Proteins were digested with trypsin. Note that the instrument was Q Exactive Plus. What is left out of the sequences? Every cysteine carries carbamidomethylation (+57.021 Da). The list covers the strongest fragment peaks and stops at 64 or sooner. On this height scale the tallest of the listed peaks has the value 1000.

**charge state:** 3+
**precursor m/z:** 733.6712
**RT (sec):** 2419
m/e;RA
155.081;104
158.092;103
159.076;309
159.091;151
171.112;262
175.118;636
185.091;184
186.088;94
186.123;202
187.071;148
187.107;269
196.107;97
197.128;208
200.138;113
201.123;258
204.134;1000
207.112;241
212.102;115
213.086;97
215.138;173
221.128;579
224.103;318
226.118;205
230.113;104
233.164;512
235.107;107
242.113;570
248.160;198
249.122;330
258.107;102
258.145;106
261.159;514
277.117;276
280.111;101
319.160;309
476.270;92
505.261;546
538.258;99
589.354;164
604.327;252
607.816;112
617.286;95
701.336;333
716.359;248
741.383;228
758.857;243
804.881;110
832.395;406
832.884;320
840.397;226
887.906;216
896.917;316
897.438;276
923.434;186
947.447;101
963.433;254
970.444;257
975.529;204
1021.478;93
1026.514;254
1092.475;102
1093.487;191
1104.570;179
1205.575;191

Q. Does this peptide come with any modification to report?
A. No modifications to list.

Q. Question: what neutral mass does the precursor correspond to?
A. 2197.992 Da, i.e. (m/z − 1.00728) × 3.

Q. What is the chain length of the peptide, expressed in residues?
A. Number of residues: 20.

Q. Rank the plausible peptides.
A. GTTFEFDCSKEGVHVSVDGK (confidence 99%)

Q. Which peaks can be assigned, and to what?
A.
ion	m/z
y2	204.134
b3-18	242.113
y5	505.261
y15^2+	832.395
y13^2+	701.336
y16^2+	896.917
b2	159.076
y3	319.160
y2-17	187.107
y17^2+	970.444
y10	1026.514
y6	604.327
y14^2+	758.857
y7	741.383
y16-18^2+	887.906
y2-18	186.123